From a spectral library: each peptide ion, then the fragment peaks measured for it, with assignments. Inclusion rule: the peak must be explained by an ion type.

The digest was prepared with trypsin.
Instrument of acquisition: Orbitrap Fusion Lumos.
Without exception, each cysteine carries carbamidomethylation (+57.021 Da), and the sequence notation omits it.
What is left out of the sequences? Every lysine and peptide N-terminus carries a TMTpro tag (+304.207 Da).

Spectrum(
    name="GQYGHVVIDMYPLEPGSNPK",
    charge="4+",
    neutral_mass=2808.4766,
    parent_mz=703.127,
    msms={136.075: (64, "imm(Y)"), 155.081: (38, "int PG"), 183.149: (71, "int PL-CO"), 211.144: (66, "int PL"), 224.102: (21, "int PGS-H2O"), 242.113: (44, "int PGS"), 274.690: (130, "y(2) 2+"), 305.213: (18, "intact tag"), 340.186: (108, "int PLE"), 356.156: (88, "int PGSN"), 424.222: (433, "b(5) 2+"), 451.320: (132, "y(1)"), 452.264: (250, "y(6) 2+"), 473.756: (375, "b(6) 2+"), 523.291: (345, "b(7) 2+"), 548.373: (575, "y(2)"), 579.833: (120, "b(8) 2+"), 637.346: (999, "b(9) 2+"), 653.359: (23, "b(3)"), 662.415: (41, "y(3)"), 710.379: (81, "b(4)"), 784.398: (107, "b(11) 2+"), 806.468: (47, "y(5)"), 819.441: (18, "a(5)"), 832.925: (16, "b(12) 2+"), 847.437: (71, "b(5)"), 886.497: (12, "y(6)-NH3"), 903.521: (122, "y(6)"), 946.506: (60, "b(6)"), 1045.572: (37, "b(7)"), 1158.664: (18, "b(8)"), 1273.682: (30, "b(9)"), 1404.730: (19, "b(10)"), 1567.788: (19, "b(11)")}
)
Estimated confidence: 99%

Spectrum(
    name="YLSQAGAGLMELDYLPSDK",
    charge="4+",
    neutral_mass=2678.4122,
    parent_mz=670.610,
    msms={136.075: (159, "imm(Y)"), 183.149: (212, "int LP-CO"), 211.144: (213, "int LP"), 305.216: (113, "intact tag"), 375.719: (475, "y(4) 2+"), 451.318: (559, "y(1)"), 468.277: (286, "b(1)"), 566.347: (222, "y(2)"), 581.362: (261, "b(2)"), 650.384: (105, "b(3)-H2O"), 653.379: (438, "y(3)"), 668.394: (211, "b(3)"), 750.430: (999, "y(4)"), 796.451: (337, "b(4)"), 867.490: (123, "b(5)"), 924.515: (102, "b(6)"), 1052.568: (369, "b(8)"), 1165.646: (110, "b(9)")}
)
Estimated confidence: 99%

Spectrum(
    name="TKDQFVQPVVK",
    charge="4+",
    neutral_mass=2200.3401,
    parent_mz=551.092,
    msms={120.081: (181, "imm(F)"), 169.133: (114, "int PV-CO"), 197.128: (58, "int PV"), 228.134: (23, "int VQ"), 244.092: (12, "int DQ"), 296.197: (15, "int PVV"), 305.214: (37, "intact tag"), 325.187: (11, "int VQP"), 373.758: (78, "y(4) 2+"), 419.785: (110, "b(2) 2+"), 451.320: (354, "y(1)"), 477.299: (385, "b(3) 2+"), 541.328: (999, "b(4) 2+"), 614.862: (951, "b(5) 2+"), 649.456: (97, "y(3)"), 664.397: (378, "b(6) 2+"), 728.426: (222, "b(7) 2+"), 746.509: (385, "y(4)"), 857.539: (34, "y(5)-NH3")}
)
Estimated confidence: 99%

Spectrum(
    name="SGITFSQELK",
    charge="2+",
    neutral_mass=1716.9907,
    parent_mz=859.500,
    msms={305.216: (340, "intact tag"), 392.249: (294, "b(1)"), 449.270: (344, "b(2)"), 451.321: (999, "y(1)"), 534.359: (287, "a(3)"), 562.353: (543, "b(3)"), 564.408: (460, "y(2)"), 663.406: (376, "b(4)"), 693.454: (315, "y(3)"), 782.481: (147, "a(5)"), 792.466: (125, "b(5)-H2O"), 810.474: (119, "b(5)"), 850.501: (244, "p-H2O 2+"), 897.505: (189, "b(6)"), 908.544: (361, "y(5)"), 1025.563: (204, "b(7)"), 1055.613: (212, "y(6)"), 1154.601: (609, "b(8)"), 1156.662: (418, "y(7)"), 1267.694: (368, "b(9)")}
)
Estimated confidence: 99%

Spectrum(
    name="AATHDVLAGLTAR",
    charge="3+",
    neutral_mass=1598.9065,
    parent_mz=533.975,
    msms={110.071: (289, "imm(H)"), 173.092: (13, "int AT"), 175.119: (65, "y(1)"), 229.129: (24, "y(2)-NH3"), 242.149: (20, "int LAG"), 253.093: (77, "int HD"), 330.177: (45, "y(3)-NH3"), 334.196: (45, "b(4)-H2O 2+"), 343.201: (174, "b(4) 2+"), 376.252: (66, "b(1)"), 391.710: (44, "b(5)-H2O 2+"), 400.715: (999, "b(5) 2+"), 447.289: (170, "b(2)"), 450.249: (129, "b(6) 2+"), 460.289: (20, "y(4)"), 517.308: (162, "y(5)"), 520.340: (27, "a(3)"), 530.326: (88, "b(3)-H2O"), 548.336: (368, "b(3)"), 588.345: (282, "y(6)"), 657.402: (11, "a(4)"), 684.405: (10, "y(7)-NH3"), 685.400: (15, "b(4)"), 701.429: (271, "y(7)"), 800.418: (14, "b(5)"), 800.498: (147, "y(8)"), 915.524: (154, "y(9)"), 1052.584: (17, "y(10)"), 1053.588: (20, "y(10) isotope")}
)
Estimated confidence: 99%

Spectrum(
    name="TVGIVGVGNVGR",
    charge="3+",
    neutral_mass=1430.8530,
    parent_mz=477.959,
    msms={157.097: (48, "int VG"), 175.119: (58, "y(1)"), 232.141: (34, "y(2)"), 271.141: (32, "int VGN"), 305.215: (19, "intact tag"), 314.182: (29, "y(3)-NH3"), 328.162: (32, "int GVGN"), 331.209: (45, "y(3)"), 406.262: (126, "b(1)"), 428.224: (23, "y(4)-NH3"), 445.251: (49, "y(4)"), 485.247: (28, "y(5)-NH3"), 502.272: (537, "y(5)"), 505.330: (97, "b(2)"), 534.358: (17, "a(3)"), 562.352: (999, "b(3)"), 601.341: (190, "y(6)"), 641.337: (41, "y(7)-NH3"), 647.442: (203, "a(4)"), 658.362: (838, "y(7)"), 675.436: (645, "b(4)"), 757.430: (158, "y(8)"), 774.505: (46, "b(5)"), 831.524: (119, "b(6)")}
)
Estimated confidence: 99%